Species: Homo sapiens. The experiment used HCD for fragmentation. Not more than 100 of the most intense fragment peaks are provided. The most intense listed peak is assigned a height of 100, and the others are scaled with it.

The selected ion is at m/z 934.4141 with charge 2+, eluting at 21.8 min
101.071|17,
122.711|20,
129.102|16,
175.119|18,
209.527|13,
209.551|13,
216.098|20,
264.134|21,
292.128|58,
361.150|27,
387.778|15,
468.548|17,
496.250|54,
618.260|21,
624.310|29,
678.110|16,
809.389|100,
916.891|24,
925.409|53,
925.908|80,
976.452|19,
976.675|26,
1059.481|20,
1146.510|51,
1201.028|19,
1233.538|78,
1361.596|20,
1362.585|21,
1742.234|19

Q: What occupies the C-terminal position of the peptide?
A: R, arginine.

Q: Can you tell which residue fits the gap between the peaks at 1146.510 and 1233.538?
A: Difference 87.028, in line with serine (S) (residue mass 87.032).

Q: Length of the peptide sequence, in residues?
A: The peptide has 16 residues.

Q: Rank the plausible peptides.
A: {"QYSQQSSSYGQQSSFR": "99%"}

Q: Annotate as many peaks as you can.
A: 809.389 y7; 925.908 prec-NH3^2+; 1233.538 y11; 292.128 b2; 496.250 y4; 925.409 prec-H2O^2+; 1146.510 y10; 624.310 y5; 361.150 b3-H2O; 264.134 a2; 618.260 b5-NH3; 216.098 int SQ; 1059.481 y9; 1361.596 y12; 175.119 y1; 101.071 a1

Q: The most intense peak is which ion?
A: The m/z 809.389 peak is y7, meaning the last 7 residues (GQQSSFR), charge 1+.

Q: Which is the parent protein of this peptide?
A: RNA-binding protein EWS (EWSR1, Q01844), residues 253 to 268.

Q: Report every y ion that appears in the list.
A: y1, y4, y5, y7, y9, y10, y11 and y12.

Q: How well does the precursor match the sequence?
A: Calculated m/z: 934.4139; error: +0.2 ppm.